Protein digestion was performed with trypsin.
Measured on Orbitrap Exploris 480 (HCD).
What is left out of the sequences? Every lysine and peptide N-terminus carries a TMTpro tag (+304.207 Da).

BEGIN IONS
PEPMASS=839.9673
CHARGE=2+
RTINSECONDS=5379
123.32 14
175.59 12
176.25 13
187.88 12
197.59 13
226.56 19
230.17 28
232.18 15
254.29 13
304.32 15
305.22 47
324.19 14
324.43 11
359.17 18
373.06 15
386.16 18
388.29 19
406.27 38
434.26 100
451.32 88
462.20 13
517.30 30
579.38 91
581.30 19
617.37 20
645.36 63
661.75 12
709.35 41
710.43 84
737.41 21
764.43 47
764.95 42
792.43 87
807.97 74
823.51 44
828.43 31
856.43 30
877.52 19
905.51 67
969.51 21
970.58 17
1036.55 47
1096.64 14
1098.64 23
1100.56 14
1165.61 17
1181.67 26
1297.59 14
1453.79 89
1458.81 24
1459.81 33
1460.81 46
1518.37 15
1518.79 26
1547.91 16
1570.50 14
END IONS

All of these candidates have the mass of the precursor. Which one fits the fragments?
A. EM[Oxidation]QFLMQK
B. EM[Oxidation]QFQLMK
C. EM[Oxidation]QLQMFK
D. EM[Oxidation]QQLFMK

Result: A, EM[Oxidation]QFLMQK. Matched b and y ions per candidate: 12 for A, 8 for B, 6 for C and 6 for D.

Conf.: 99%
Annotated peaks:
m/z 305.22: tag ion
m/z 406.27: a1
m/z 434.26: b1
m/z 451.32: y1
m/z 517.30: b2-CH4SO
m/z 579.38: y2
m/z 581.30: b2
m/z 645.36: b3-CH4SO
m/z 709.35: b3
m/z 710.43: y3
m/z 792.43: b4-CH4SO
m/z 807.97: prec-CH4SO++
m/z 823.51: y4
m/z 828.43: a4
m/z 856.43: b4
m/z 905.51: b5-CH4SO
m/z 969.51: b5
m/z 970.58: y5
m/z 1036.55: b6-CH4SO
m/z 1098.64: y6
m/z 1100.56: b6
m/z 1181.67: y7-CH4SO